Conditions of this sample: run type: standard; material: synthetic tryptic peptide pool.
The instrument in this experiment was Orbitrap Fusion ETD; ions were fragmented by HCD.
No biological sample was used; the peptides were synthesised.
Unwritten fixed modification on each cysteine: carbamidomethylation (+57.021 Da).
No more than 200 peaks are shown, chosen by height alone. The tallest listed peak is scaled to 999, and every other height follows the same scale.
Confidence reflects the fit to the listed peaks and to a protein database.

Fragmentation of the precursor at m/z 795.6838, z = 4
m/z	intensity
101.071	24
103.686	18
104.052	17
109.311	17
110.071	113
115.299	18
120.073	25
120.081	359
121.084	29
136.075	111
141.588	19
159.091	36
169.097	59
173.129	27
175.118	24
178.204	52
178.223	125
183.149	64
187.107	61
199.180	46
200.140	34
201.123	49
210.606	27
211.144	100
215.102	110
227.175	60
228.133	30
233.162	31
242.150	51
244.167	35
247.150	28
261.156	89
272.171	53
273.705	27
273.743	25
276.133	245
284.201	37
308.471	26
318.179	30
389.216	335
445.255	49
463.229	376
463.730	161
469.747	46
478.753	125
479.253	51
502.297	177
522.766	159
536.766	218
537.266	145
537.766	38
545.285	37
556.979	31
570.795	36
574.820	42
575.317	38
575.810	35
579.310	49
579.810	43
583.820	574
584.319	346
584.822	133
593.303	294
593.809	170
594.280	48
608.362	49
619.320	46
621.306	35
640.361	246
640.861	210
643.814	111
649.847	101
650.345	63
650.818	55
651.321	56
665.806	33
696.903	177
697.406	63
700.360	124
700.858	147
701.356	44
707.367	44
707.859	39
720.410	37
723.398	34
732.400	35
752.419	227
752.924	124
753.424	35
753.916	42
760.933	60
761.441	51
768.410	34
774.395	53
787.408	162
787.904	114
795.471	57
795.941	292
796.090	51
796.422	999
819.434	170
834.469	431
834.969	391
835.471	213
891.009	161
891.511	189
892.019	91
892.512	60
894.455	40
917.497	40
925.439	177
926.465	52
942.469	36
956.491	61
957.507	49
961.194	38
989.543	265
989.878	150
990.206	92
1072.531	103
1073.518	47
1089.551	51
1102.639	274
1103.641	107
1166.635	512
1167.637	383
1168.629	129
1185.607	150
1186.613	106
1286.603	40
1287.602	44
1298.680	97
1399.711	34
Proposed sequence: VDPPLHGPPNDFLIFQIIPLHSLSIM(+15.99)PR
Estimated confidence: very strong
Close rivals: none
Modified residues: oxidation on M26
Matched intensity: 58%
Cleavages seen: 14 of 27
Residues the ladder does not order: V1-D2, P3-F12, P19-L20, S24-M26
Explained peaks: Q immonium 101.071; M immonium 104.052; H immonium 110.071; F immonium 120.081; F immonium M+1 121.084; internal SL-CO 173.129; y1+ 175.118; internal PL-CO 183.149; a2+ 187.107; internal LI-CO 199.180; internal SL 201.123; internal PL 211.144; b2+ 215.102; internal LI 227.175; internal FL-CO 233.162; internal QI 242.150; internal FL 261.156; y2+ 272.171; internal FQ 276.133; internal IFQ 389.216; internal PPLH 445.255; y8-H2O++ 469.747; y8++ 478.753; y8++ M+1 479.253; internal LIFQ 502.297; y10-H2O++ 574.820; y10-H2O++ M+1 575.317; y10-H2O++ M+2 575.810; y10++ 583.820; y10++ M+1 584.319; y10++ M+2 584.822; y11-CH4SO++ 608.362; y5+ 619.320; y11++ 640.361; y11++ M+1 640.861; b12++ 643.814; y12++ 696.903; y12++ M+1 697.406; b13++ 700.360; b13++ M+1 700.858; b13++ M+2 701.356; y6+ 732.400; y13-NH3++ 752.419; y13-NH3++ M+1 752.924; y13-NH3++ M+2 753.424; y13-NH3++ M+3 753.916; y13++ 760.933; y13++ M+1 761.441; y7+ 819.434; y14++ 834.469; y14++ M+1 834.969; y14++ M+2 835.471; y15++ 891.009; y15++ M+1 891.511; y15++ M+2 892.019; y15++ M+3 892.512; b16++ 894.455; y8+ 956.491; y8+ M+1 957.507; y10-CH4SO+ 1102.639; y10-CH4SO+ M+1 1103.641; y10+ 1166.635; y10+ M+1 1167.637; y10+ M+2 1168.629; b12+ 1286.603; b12+ M+1 1287.602; b13+ 1399.711